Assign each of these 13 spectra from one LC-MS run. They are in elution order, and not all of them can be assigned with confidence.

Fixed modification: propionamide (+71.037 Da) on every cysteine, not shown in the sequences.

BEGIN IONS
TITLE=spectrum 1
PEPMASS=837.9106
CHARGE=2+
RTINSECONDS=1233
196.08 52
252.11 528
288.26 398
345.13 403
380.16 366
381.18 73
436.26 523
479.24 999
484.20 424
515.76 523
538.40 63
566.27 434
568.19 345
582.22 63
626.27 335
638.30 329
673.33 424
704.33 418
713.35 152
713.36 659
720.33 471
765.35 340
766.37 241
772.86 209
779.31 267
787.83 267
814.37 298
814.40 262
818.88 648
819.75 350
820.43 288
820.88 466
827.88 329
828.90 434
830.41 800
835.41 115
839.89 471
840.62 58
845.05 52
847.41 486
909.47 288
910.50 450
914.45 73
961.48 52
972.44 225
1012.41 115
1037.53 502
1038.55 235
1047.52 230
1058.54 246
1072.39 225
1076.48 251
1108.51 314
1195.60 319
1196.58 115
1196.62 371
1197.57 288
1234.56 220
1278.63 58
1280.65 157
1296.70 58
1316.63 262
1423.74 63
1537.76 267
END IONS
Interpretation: HNQVSAQPVPQEPSR selected as M+1, good, 85%; or something unlisted, speculative, 15%
Mods: none
Formula: C70H112N24O24
Cleavages seen: 8 of 14
Residues whose order the peaks leave open: H1-N2, P8-V9, Q11-R15
Fragment annotation: 479.24 (b4) | 713.36 (y6) | 252.11 (b2) | 1037.53 (y9) | 566.27 (b5) | 828.90 (precursor-NH3++) | 380.16 (b3) | 765.35 (b7) | 1195.60 (y11) | 909.47 (y8) | 1058.54 (b10) | 961.48 (b9)

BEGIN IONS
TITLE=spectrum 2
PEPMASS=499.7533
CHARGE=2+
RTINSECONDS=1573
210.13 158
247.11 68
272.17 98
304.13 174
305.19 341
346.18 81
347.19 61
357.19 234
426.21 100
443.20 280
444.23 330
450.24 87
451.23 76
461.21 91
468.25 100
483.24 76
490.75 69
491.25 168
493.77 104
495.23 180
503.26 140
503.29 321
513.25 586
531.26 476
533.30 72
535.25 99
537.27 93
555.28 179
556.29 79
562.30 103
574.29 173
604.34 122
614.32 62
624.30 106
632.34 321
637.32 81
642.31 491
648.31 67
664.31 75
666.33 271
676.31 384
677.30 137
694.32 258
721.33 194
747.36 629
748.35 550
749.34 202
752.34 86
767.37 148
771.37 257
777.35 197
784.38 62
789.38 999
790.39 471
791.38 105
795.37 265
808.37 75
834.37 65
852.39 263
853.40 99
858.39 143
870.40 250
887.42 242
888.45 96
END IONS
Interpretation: no peptide assigned

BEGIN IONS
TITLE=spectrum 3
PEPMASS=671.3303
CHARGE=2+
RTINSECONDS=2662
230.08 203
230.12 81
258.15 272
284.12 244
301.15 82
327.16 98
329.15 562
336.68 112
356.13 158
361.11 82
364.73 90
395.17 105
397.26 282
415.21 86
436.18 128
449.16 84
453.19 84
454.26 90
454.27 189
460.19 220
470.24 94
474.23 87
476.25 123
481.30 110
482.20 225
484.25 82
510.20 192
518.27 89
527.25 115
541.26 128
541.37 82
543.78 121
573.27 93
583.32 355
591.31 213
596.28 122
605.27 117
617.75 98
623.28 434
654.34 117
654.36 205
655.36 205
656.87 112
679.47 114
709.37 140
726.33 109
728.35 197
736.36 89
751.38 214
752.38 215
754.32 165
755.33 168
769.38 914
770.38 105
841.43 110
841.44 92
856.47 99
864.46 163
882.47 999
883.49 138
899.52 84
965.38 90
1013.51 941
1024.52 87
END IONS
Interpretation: DNVMLDAEGHIK, firm, 99%
Mods: none
Formula: C56H92N16O20S
Cleavages seen: 8 of 11
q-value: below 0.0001
Residues whose order the peaks leave open: D1-N2, H10-K12
Fragment annotation: 882.47 (y8) | 1013.51 (y9) | 769.38 (y7) | 329.15 (b3) | 583.32 (y5) | 397.26 (y3) | 460.19 (b4) | 751.38 (y7-H2O) | 654.36 (y6) | 230.08 (b2) | 454.27 (y4) | 864.46 (y8-H2O) | 573.27 (b5) | 301.15 (a3)

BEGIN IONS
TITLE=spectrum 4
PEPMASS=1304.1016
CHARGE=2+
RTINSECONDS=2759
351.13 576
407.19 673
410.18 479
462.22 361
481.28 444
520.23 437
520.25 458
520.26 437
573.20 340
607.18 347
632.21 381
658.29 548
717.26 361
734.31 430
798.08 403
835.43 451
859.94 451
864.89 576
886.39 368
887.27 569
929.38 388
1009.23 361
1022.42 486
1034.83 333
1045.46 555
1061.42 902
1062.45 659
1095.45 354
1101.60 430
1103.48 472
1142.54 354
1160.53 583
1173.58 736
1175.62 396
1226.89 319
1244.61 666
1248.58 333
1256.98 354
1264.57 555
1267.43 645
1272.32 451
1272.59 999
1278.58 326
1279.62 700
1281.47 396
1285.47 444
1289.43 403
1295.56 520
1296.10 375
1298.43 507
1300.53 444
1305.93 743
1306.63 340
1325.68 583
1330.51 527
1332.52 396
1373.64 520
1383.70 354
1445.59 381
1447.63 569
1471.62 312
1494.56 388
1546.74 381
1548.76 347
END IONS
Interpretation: MS(+27.99)GECAPNVSVSVSTSHTTISGGGSR, speculative, 15%; or (+27.99)-MSGECAPNVSVSVSTSHTTISGGGSR, speculative, 10%; or something unlisted, fair, 75%
Positional isomers that this scan does not fully resolve.
Fragment annotation, assuming the first: 1447.63 (b14) | 520.25 (y6) | 835.43 (y9) | 859.94 (y18++) | 607.18 (b5)

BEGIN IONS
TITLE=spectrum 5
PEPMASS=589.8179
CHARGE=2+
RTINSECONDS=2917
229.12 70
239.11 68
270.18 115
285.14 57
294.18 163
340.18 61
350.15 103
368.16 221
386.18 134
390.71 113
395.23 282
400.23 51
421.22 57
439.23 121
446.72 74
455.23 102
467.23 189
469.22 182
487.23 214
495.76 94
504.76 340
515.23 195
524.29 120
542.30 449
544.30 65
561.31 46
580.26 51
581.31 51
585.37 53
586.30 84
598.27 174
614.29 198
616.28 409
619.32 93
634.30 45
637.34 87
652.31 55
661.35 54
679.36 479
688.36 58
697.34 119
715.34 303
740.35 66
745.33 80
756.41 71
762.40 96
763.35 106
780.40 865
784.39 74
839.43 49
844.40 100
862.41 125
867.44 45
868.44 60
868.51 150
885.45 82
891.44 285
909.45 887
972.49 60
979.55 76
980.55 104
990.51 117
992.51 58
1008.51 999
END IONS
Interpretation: GIVETHFTFK, firm, 99%
Mods: none
Formula: C56H83N13O15
Cleavages seen: 8 of 9
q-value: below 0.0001
Residues whose order the peaks leave open: F9-K10
Fragment annotation: 1008.51 (y8) | 909.45 (y7) | 780.40 (y6) | 679.36 (y5) | 542.30 (y4) | 504.76 (y8++) | 891.44 (y7-H2O) | 395.23 (y3) | 487.23 (int(THFT)) | 515.23 (int(ETHF)) | 467.23 (int(VETH)) | 294.18 (y2) | 386.18 (int(THF)) | 524.29 (y4-H2O) | 990.51 (y8-H2O) | 270.18 (b3) | 390.71 (y6++) | 455.23 (y7++) | 762.40 (y6-H2O) | 495.76 (y8-H2O++) | 619.32 (b6-H2O) | 637.34 (b6) | 885.45 (b8) | 784.39 (b7) | 446.72 (y7-NH3++) | 756.41 (a7) | 229.12 (int(VE)) | 239.11 (int(TH)) | 340.18 (y5++) | 285.14 (int(HF)) | 661.35 (y5-H2O) | 561.31 (y9++) | 867.44 (b8-H2O)

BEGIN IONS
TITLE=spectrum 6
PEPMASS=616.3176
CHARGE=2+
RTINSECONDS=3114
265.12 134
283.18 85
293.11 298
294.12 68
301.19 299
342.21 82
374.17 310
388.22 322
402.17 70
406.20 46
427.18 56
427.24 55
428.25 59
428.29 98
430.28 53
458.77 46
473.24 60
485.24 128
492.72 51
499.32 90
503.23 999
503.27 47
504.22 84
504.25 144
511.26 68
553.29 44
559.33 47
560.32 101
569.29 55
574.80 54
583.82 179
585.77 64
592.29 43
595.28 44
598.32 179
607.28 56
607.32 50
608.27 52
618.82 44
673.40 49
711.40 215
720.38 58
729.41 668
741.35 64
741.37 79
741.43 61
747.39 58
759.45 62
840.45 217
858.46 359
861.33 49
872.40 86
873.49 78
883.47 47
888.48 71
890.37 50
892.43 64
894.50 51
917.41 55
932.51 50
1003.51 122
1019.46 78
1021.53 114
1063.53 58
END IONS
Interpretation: unassigned

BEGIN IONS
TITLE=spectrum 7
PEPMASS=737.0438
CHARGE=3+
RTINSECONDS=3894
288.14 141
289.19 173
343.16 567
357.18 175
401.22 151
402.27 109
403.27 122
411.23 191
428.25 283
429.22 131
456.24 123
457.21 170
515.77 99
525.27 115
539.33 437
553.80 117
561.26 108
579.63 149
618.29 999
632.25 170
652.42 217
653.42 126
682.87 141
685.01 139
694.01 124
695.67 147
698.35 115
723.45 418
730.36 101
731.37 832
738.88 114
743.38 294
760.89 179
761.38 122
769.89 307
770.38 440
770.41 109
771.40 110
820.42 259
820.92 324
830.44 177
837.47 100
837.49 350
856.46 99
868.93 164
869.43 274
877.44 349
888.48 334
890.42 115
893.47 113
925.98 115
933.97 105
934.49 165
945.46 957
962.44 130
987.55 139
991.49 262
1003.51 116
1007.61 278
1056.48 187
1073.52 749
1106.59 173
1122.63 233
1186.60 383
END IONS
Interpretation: GGIDINTCNQN(+0.98)GLNALHLAAK, firm, 98%
Mods: deamidation on N11
Formula: C92H153N29O32S
Cleavages seen: 14 of 20
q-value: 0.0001
Residues whose order the peaks leave open: G1-I3, N9-Q10, G12-L13, A19-K21
Fragment annotation: 731.37 (precursor-NH3+++) | 343.16 (b4) | 539.33 (y5) | 723.45 (y7) | 837.49 (y8) | 877.44 (y16++) | 820.92 (y15++ M+1) | 769.89 (y14++) | 428.25 (a5) | 1007.61 (y10) | 869.43 (y16-NH3++ M+1) | 991.49 (y18++) | 820.42 (y15++) | 1122.63 (y11) | 652.42 (y6) | 289.19 (y3) | 868.93 (y16-NH3++) | 682.87 (y13++) | 456.24 (b5) | 761.38 (y14-NH3++) | 402.27 (y4) | 933.97 (y17++)

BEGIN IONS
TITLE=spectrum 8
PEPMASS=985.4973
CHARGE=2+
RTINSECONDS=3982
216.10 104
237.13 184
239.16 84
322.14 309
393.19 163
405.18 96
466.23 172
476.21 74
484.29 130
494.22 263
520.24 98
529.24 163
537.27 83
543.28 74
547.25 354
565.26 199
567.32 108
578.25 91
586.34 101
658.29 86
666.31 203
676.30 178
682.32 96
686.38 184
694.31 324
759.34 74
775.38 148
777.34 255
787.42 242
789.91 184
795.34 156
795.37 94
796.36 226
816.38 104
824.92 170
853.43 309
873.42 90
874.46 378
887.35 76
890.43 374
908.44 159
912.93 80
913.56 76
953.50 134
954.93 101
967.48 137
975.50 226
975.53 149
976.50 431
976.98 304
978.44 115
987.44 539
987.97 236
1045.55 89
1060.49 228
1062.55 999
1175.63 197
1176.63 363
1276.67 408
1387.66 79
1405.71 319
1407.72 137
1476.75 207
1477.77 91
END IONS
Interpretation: TYGATAETLSTSTTTHVTK, firm, 99%
Mods: none
Formula: C83H136N22O33
Cleavages seen: 12 of 18
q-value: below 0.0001
Residues whose order the peaks leave open: T1-Y2, A4-T5, H16-K19
Fragment annotation: 1062.55 (y10) | 976.50 (precursor-H2O++) | 1276.67 (y12) | 874.46 (y8) | 890.43 (b9-H2O) | 547.25 (b6-H2O) | 694.31 (b7) | 1405.71 (y13) | 322.14 (b3) | 853.43 (y17++) | 976.98 (precursor-NH3++) | 494.22 (b5) | 777.34 (b8-H2O) | 787.42 (y7) | 975.50 (y9) | 1476.75 (y14) | 666.31 (a7) | 565.26 (b6) | 1175.63 (y11) | 686.38 (y6) | 676.30 (b7-H2O) | 466.23 (a5) | 824.92 (y16++) | 908.44 (b9) | 795.34 (b8) | 484.29 (y4) | 567.32 (y5-H2O) | 537.27 (a6) | 476.21 (b5-H2O)

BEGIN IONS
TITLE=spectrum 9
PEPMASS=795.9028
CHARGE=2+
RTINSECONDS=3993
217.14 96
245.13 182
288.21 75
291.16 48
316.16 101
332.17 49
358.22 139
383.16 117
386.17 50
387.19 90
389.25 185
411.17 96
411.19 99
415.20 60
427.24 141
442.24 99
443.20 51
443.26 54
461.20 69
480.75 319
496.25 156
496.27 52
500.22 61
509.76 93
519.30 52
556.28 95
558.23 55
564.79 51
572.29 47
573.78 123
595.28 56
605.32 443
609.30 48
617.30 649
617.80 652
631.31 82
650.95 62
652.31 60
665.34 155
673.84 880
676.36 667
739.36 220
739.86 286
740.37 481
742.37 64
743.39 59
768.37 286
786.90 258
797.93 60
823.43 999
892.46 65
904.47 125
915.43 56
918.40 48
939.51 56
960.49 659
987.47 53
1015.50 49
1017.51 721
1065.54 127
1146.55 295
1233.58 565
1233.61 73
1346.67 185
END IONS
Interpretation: LMISEGHFASETIR, firm, 99%
Mods: none
Formula: C69H111N19O22S
Cleavages seen: 11 of 13
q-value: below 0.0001
Residues whose order the peaks leave open: S10-E11, I13-R14
Fragment annotation: 823.43 (y7) | 673.84 (y12++) | 1017.51 (y9) | 676.36 (y6) | 960.49 (y8) | 617.80 (y11++ M+1) | 617.30 (y11++) | 1233.58 (y11) | 740.37 (y13++ M+2) | 605.32 (y5) | 480.75 (y8++) | 1146.55 (y10) | 739.86 (y13++ M+1) | 768.37 (b7) | 786.90 (precursor-H2O++) | 739.36 (y13++) | 1346.67 (y12) | 389.25 (y3) | 245.13 (b2) | 665.34 (y12-NH3++) | 427.24 (b4-H2O) | 358.22 (b3) | 573.78 (y10++) | 217.14 (a2) | 411.17 (int(SEGH)) | 556.28 (b5-H2O) | 387.19 (int(ISEG)) | 631.31 (b6) | 288.21 (y2) | 652.31 (b12++) | 915.43 (b8) | 332.17 (int(MIS))

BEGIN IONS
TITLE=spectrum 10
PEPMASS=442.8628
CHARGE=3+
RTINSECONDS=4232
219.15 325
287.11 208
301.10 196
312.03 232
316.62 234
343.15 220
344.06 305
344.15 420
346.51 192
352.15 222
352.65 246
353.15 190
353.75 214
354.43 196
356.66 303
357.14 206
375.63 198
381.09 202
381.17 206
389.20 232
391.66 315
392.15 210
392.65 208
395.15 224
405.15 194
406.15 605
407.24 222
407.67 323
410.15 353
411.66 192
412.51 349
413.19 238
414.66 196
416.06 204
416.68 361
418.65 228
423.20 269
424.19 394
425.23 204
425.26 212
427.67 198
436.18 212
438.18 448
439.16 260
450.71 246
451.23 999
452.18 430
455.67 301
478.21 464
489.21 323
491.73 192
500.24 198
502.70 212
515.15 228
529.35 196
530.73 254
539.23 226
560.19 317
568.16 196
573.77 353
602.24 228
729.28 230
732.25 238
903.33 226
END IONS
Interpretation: WDTDAAWGMDR selected as M+3, tentative, 45%; or something unlisted, tentative, 55%
Fragment annotation: 478.21 (y4) | 436.18 (precursor-NH3+++)

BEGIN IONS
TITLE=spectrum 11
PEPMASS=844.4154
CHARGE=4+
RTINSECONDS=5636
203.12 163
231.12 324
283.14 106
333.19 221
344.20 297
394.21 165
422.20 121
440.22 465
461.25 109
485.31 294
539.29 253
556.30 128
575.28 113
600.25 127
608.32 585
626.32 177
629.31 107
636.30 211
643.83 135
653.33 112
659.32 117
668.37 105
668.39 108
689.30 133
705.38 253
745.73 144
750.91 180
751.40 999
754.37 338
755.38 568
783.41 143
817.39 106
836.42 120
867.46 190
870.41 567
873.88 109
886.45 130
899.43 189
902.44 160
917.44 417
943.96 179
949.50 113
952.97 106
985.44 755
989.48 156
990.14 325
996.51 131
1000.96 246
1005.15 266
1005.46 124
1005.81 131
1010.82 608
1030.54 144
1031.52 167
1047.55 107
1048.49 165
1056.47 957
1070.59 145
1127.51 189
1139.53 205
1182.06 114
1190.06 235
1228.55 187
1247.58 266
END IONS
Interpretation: MVIPGGIDVNTYLQKPSQGM(+15.99)TAADDFFQGTR selected as M+1, fair, 70%; or MVIPGGIDVNTYLQKPSQ(+0.98)GM(+15.99)TAADDFFQGTR, speculative, 5%; or MVIPGGIDVNTYLQ(+0.98)KPSQGM(+15.99)TAADDFFQGTR, speculative, 5%; or something unlisted, speculative, 20%
Fragment annotation, assuming the first: 1056.47 (y9) | 985.44 (y8) | 1010.82 (y28+++) | 608.32 (y5) | 755.38 (y6) | 870.41 (y7) | 440.22 (int(PGGID)) | 231.12 (b2) | 344.20 (b3) | 539.29 (int(PGGIDV)) | 1000.96 (y18++) | 333.19 (y3) | 1127.51 (y10) | 1228.55 (y11) | 1048.49 (y29+++) | 203.12 (a2) | 783.41 (b8) | 996.51 (b10) | 461.25 (y4) | 668.39 (b7)

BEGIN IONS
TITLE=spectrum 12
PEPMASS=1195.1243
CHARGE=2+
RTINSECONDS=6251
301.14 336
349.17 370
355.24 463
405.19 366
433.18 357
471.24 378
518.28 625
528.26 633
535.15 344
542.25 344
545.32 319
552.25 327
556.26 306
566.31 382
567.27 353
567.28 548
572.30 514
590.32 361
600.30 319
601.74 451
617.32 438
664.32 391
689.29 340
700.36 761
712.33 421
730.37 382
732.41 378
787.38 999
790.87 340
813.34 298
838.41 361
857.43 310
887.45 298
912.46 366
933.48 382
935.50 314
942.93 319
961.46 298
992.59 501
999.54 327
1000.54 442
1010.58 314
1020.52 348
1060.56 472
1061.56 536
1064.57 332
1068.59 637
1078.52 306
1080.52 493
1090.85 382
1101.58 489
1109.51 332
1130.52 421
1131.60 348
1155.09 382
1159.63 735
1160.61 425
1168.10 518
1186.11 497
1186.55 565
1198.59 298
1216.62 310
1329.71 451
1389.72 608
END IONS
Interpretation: TEDLIQSVLTEVEAQTIEELK selected as M+1, tentative, 55%; or something unlisted, tentative, 45%
Fragment annotation: 787.38 (b7) | 700.36 (b6) | 1159.63 (y10) | 518.28 (y4) | 1389.72 (y12) | 1061.56 (y9 M+1) | 572.30 (b5) | 1186.11 (precursor-NH3++) | 1060.56 (y9) | 1000.54 (b9 M+1) | 471.24 (int(EDLI)) | 732.41 (y6) | 999.54 (b9)

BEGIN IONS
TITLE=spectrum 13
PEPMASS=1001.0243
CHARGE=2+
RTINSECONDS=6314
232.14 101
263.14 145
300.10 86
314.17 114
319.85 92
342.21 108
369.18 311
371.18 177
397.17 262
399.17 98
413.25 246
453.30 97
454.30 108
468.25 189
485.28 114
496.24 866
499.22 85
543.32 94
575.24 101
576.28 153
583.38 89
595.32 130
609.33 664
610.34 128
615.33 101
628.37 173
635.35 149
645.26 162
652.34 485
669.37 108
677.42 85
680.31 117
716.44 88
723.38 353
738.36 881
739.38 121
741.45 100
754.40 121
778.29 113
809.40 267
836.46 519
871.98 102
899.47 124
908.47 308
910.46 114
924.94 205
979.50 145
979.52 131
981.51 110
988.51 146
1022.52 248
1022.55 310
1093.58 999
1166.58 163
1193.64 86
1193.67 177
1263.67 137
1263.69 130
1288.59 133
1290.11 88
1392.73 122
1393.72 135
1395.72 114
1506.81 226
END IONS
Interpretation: (-18.01)-EEGVVLEAVAWLAGGTVYR, fair, 75%; or something unlisted, speculative, 25%
Fragment annotation: 1093.58 (y10) | 738.36 (b7) | 496.24 (b5) | 609.33 (b6) | 836.46 (y8) | 652.34 (y6) | 723.38 (y7) | 1022.55 (y9) | 908.47 (b9) | 809.40 (b8) | 397.17 (b4) | 468.25 (a5) | 263.14 (int(VY)) | 979.52 (b10) | 595.32 (y5) | 1263.69 (y12) | 1392.73 (y13) | 314.17 (int(LEA)) | 871.98 (y17-H2O++)

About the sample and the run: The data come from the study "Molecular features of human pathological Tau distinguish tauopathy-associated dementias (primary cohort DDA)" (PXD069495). The origin of the sample is Homo sapiens. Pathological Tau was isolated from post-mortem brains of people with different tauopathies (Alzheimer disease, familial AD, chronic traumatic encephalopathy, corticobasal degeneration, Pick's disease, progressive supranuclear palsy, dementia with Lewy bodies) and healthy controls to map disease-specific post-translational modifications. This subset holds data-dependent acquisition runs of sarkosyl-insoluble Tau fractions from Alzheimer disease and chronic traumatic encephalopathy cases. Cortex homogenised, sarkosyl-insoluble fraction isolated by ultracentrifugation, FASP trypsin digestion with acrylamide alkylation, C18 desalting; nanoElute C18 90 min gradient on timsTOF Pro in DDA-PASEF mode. The peptides come from proteins digested with trypsin. MS/MS acquired on timsTOF Pro.